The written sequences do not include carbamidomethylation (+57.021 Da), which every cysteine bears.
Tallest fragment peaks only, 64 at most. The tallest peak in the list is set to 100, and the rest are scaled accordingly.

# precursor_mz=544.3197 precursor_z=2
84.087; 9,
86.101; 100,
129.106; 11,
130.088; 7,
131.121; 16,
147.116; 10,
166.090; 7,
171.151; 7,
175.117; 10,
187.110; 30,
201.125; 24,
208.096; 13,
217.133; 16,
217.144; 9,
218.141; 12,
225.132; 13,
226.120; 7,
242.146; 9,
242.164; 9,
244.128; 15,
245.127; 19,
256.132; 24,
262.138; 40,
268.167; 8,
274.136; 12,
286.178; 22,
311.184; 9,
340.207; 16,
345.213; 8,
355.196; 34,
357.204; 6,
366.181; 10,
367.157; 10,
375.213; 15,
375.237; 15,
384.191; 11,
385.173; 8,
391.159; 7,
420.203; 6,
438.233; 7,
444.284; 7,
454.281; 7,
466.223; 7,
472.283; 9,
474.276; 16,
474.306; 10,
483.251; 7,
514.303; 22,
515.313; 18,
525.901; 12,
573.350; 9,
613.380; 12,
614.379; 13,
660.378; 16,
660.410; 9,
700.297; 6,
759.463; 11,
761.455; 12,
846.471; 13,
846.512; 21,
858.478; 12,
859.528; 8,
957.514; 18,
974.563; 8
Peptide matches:
  IQSVSVVLDK | 90%
PTMs: none
Elemental formula: C48H86N12O16
Calculated mass: 1086.6285 Da
Intensity explained: 17%
Cleavages seen: 6 of 9
Identified fragments: 262.14 y2 | 573.35 y5 | 660.38 y6 | 759.46 y7 | 846.47 y8 | 974.56 y9 | 242.15 b2 | 130.09 y1-NH3 | 244.13 y2-H2O | 357.20 y3-H2O | 957.51 y9-NH3

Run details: The sample: organism: Helicobacter pylori. Proteins were proteolysed with trypsin.